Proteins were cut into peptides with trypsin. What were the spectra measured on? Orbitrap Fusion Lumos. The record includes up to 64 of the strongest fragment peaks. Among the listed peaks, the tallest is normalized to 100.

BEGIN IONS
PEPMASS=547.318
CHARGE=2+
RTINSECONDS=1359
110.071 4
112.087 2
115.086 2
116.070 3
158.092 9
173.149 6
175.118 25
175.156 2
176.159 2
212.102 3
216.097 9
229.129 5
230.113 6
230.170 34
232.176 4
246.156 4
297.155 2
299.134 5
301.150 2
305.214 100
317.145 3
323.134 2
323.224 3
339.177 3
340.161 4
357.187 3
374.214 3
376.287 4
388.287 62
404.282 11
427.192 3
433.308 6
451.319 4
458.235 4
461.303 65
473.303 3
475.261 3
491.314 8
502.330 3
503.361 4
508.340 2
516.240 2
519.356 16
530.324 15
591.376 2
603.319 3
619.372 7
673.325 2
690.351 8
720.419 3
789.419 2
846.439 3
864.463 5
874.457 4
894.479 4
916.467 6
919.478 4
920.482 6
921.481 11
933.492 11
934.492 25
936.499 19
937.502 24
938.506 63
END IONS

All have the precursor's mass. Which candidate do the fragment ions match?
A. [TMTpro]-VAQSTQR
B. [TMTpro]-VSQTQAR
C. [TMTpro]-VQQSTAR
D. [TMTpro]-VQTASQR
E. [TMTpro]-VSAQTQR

Candidate B, [TMTpro]-VSQTQAR. Counting the matched b and y ions gives 3 for A, 10 for B, 4 for C, 3 for D and 5 for E.

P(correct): 0.99
Fragment ions:
- 175.118: y1
- 246.156: y2
- 374.214: y3
- 475.261: y4
- 603.319: y5
- 690.351: y6
- 404.282: b1
- 491.314: b2
- 619.372: b3
- 720.419: b4
- 158.092: y1-NH3
- 229.129: y2-NH3
- 357.187: y3-NH3
- 458.235: y4-NH3
- 673.325: y6-NH3
- 473.303: b2-H2O
- 376.287: a1
- 591.376: a3
- 112.087: imm. R-NH3
- 305.214: cleaved tag